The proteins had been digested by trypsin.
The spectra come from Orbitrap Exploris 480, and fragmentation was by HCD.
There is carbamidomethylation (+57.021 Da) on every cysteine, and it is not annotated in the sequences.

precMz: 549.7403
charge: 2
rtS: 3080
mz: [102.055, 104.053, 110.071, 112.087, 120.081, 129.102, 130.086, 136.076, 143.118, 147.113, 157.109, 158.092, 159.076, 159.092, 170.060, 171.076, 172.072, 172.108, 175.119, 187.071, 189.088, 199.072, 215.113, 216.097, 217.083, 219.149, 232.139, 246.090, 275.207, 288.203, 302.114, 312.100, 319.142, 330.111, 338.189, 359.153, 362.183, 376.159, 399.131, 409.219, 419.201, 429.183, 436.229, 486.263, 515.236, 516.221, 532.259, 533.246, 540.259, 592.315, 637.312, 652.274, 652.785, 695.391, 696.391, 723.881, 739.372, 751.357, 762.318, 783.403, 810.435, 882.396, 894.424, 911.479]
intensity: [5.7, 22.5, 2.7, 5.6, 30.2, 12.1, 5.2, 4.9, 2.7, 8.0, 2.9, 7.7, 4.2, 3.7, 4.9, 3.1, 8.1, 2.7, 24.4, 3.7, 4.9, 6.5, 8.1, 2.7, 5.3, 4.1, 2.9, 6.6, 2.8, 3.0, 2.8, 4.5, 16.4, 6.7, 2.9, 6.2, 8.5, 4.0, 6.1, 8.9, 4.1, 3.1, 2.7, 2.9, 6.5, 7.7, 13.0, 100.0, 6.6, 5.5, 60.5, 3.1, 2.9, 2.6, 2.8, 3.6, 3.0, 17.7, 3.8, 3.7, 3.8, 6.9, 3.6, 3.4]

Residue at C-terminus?
Residue: arginine (R).

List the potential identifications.
ESMNPMAYR (99%)

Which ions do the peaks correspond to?
175.119	y1
409.219	y3
540.259	y4
637.312	y5
751.357	y6
882.396	y7
217.083	b2
157.109	y1-H2O
158.092	y1-NH3
199.072	b2-H2O
330.111	b3-H2O
102.055	a1
189.088	a2
104.053	Imm-M
112.087	Imm-R-NH3
136.076	Imm-Y

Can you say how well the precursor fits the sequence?
Referenced to the computed m/z of 549.7390, the error is +2.4 ppm.

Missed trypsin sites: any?
Missed sites: 0.

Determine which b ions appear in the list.
b2.